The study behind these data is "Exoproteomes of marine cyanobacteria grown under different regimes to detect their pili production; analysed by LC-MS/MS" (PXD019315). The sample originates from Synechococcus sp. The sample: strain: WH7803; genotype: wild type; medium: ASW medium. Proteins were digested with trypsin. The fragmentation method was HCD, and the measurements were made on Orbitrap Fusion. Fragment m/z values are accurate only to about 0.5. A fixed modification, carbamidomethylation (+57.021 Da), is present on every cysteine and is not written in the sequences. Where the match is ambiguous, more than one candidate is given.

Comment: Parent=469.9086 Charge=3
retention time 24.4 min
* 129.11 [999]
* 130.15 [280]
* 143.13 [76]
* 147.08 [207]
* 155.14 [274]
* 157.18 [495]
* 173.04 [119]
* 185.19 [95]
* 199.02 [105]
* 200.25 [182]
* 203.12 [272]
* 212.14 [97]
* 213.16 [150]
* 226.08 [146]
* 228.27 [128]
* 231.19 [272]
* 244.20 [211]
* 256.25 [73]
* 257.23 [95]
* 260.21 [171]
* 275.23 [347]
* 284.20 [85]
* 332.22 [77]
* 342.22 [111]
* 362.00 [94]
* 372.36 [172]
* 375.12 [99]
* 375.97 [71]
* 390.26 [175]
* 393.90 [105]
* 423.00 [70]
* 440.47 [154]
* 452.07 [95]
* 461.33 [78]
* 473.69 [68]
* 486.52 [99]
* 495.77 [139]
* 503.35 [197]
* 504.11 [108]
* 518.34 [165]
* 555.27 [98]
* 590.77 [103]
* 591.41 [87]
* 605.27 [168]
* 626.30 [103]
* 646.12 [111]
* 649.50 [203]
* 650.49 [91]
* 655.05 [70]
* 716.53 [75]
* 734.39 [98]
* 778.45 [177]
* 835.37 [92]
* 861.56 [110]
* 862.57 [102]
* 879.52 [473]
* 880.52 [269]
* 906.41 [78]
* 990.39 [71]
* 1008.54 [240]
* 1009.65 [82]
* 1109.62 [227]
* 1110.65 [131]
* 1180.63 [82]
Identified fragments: {"129.11": "a2 or y1-H2O", "157.18": "b2", "879.52": "y7", "275.23": "y2", "880.52": "y7 isotope", "1008.54": "y8", "1109.62": "y9", "147.08": "y1", "649.50": "y5", "200.25": "a3", "778.45": "y6", "390.26": "y3", "518.34": "y4", "440.47": "y7^2", "1110.65": "y9 isotope", "228.27": "b3", "626.30": "y11^2", "590.77": "y10^2", "555.27": "y9^2", "257.23": "y2-H2O", "650.49": "y5 isotope", "1009.65": "y8 isotope", "1180.63": "y10", "256.25": "b6-H2O^2", "655.05": "y12^2"}
Sequence: VGAATETEMKDKK
How sure: 99%
Modified residues: none
Monoisotopic mass: 1406.7075 Da
Share of listed intensity explained: 52%
Source protein: Chaperonin GroEL (groL, A0A2P7EG96)
Neutral mass: 1406.704 Da
Residues the ladder does not order: none